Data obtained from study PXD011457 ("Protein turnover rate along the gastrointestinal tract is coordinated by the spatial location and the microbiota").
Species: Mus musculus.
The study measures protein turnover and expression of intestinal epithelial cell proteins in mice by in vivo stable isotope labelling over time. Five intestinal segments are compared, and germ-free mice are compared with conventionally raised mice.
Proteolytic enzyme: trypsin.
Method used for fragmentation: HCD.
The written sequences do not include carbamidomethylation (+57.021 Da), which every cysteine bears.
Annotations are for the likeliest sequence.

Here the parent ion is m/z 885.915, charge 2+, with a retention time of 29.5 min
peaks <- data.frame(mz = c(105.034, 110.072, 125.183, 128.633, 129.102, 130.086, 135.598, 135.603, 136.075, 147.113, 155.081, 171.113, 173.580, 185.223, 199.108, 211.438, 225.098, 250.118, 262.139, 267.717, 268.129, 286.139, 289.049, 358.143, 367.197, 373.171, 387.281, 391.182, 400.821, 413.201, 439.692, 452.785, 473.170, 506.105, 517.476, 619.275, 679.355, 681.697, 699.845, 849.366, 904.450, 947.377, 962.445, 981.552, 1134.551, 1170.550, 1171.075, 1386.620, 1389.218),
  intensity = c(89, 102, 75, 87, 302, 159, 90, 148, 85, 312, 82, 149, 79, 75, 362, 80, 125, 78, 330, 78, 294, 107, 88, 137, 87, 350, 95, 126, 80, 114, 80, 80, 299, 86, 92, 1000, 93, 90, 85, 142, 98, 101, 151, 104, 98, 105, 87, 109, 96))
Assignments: 147.113 -> y1 | 262.139 -> y2 | 391.182 -> y3 | 619.275 -> y5 | 849.366 -> y7 | 962.445 -> y8 | 1170.550 -> y10 | 1386.620 -> y12 | 199.108 -> b2 | 286.139 -> b3 | 129.102 -> y1-H2O | 130.086 -> y1-NH3 | 373.171 -> y3-H2O | 268.129 -> b3-H2O | 367.197 -> b4-H2O | 904.450 -> b9-H2O | 1134.551 -> b11-H2O | 171.113 -> a2 | 225.098 -> internal SH | 358.143 -> internal EPM | 413.201 -> internal PSVE | 473.170 -> internal PMED | 110.072 -> imm H
Plausible peptides:
- TPSVESHALTEPMEDK, very high
Calculated mass: 1769.8142 Da
Share of listed intensity explained: 69%
Protein match: Myosin XVB (Myo15b, I7HPW8)
Precursor neutral mass: 1769.815 Da